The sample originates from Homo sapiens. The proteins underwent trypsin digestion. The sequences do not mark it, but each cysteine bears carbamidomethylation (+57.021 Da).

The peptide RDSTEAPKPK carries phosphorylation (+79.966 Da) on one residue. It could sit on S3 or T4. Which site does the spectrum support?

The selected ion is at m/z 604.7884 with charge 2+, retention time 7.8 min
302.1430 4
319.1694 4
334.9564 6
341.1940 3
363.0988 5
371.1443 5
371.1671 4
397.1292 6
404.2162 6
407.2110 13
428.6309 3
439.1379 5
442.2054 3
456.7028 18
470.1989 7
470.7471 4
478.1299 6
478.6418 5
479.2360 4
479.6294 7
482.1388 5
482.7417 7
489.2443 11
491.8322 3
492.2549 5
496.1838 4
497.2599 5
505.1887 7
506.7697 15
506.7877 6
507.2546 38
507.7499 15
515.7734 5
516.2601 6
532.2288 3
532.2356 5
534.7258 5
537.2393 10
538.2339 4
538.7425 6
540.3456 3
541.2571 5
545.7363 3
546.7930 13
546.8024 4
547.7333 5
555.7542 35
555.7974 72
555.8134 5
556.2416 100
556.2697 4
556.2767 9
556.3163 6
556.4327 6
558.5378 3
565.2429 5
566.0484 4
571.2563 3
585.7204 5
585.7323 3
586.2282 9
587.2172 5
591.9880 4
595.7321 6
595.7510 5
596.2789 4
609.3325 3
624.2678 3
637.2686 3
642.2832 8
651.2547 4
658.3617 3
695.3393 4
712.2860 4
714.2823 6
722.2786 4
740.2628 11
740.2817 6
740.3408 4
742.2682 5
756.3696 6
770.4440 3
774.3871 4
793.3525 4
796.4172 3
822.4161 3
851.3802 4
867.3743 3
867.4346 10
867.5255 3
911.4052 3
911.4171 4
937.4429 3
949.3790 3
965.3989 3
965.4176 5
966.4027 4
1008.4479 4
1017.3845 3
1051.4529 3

Site: S3. Peptide: RDS(ph)TEAPKPK. A fit to b(3) at 439.1379 and y(7) at 770.4440 is obtained with S3 and not with T4.

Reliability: very strong
Fragment annotation: 439.1379 [b(3)]; 442.2054 [b(4)-H3PO4]; 482.7417 [b(9)-H3PO4²⁺]; 540.3456 [y(5)]; 555.7974 [prec-H3PO4²⁺]; 571.2563 [b(5)-H3PO4]; 596.2789 [prec-NH3²⁺]; 642.2832 [b(6)-H3PO4]; 740.2628 [b(6)]; 770.4440 [y(7)]; 867.4346 [b(8)-H3PO4]; 937.4429 [y(8)]; 965.4176 [b(8)]